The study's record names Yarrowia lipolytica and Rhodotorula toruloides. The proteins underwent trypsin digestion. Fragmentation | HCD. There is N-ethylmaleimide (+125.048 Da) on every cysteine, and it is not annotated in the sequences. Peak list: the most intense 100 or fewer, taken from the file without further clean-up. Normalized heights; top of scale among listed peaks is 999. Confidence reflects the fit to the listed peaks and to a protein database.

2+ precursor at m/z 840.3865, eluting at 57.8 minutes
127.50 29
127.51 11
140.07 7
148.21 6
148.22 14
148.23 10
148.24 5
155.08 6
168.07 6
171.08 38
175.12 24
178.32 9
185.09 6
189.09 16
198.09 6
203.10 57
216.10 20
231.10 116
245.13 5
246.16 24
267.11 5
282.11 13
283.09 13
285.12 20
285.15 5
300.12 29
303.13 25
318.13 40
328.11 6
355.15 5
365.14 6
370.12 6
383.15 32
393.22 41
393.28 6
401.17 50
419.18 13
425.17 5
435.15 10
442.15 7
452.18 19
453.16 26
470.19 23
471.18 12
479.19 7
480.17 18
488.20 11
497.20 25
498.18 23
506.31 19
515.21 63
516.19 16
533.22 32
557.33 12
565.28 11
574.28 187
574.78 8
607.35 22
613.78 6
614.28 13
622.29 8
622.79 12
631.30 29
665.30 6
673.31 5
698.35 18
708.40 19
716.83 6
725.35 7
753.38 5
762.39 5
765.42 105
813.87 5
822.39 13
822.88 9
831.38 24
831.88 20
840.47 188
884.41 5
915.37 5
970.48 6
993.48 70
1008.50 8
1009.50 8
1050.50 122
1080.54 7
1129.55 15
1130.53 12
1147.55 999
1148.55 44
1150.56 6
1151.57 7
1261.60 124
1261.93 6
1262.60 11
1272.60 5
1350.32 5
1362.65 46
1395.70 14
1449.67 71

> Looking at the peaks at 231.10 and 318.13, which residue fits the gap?
The peaks are 87.03 apart, matching serine (S) with residue mass 87.03.

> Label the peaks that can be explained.
y1 +R at 175.12 | y2 +A at 246.16 | y3 +F at 393.22 | y4 +L at 506.31 | y5 +T at 607.35 | y6 +T at 708.40 | y7 +G at 765.42 | y8 +C at 993.48 | y9 +G at 1050.50 | y10 +P at 1147.55 | y10++ at 574.28 | y11 +N at 1261.60 | y11++ at 631.30 | y12 +T at 1362.65 | y13 +S at 1449.67 | y13++ at 725.35 | b2 +TE at 231.10 | b3 +S at 318.13 | b4 +T at 419.18 | b5 +N at 533.22 | y10-H2O at 1129.55 | y10-NH3 at 1130.53 | y10-H2O++ at 565.28 | y11-NH3++ at 622.79 | y12-NH3++ at 673.31 | y13-NH3++ at 716.83 | b3-H2O at 300.12 | b4-H2O at 401.17 | b5-H2O at 515.21 | b5-NH3 at 516.19 | a2 at 203.10 | prec-H2O++ at 831.38 | int. PG at 155.08 | int. ST-H2O at 171.08 | int. ST at 189.09 | int. TN-H2O at 198.09 | int. TN at 216.10 | int. STN-H2O at 285.12 | int. STN at 303.13 | y10++ 13C at 574.78 | prec-H2O++ 13C at 831.88 | y10 13C at 1148.55 | y11 13C at 1262.60

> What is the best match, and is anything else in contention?
- TESTNPGCGTTLFAR	99%